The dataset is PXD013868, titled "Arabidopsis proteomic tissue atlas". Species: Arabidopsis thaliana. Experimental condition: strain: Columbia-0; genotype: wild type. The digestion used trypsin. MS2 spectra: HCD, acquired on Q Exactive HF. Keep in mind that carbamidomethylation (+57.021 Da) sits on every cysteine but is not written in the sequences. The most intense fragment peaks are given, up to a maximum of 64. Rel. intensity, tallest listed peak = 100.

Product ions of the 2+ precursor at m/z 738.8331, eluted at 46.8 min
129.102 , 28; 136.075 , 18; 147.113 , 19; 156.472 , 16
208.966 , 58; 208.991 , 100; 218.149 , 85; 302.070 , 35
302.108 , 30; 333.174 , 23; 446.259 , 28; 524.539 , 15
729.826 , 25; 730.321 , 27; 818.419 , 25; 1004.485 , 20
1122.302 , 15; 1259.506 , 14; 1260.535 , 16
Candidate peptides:
* ENDNWDEKLDAK	90%
Modifications: none
Chemical formula: C62H93N17O25
Monoisotopic mass: 1475.6529 Da
Error: -0.8 ppm
Explained intensity: 46%
Backbone bonds with an ion: 5 of 11
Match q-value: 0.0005
Source protein: Probable disease resistance protein At5g45490 (At5g45490, Q9FHI7)
Residues: 213-224
Fragment matches:
129.102 , 28 (y1-H2O); 136.075 , 18 (?); 147.113 , 19 (y1); 156.472 , 16 (?)
208.966 , 58 (?); 208.991 , 100 (?); 218.149 , 85 (y2); 302.070 , 35 (?)
302.108 , 30 (?); 333.174 , 23 (y3); 446.259 , 28 (y4); 524.539 , 15 (?)
729.826 , 25 (p-H2O^2+); 730.321 , 27 (p-NH3^2+); 818.419 , 25 (y7); 1004.485 , 20 (?)
1122.302 , 15 (?); 1259.506 , 14 (b10); 1260.535 , 16 (?)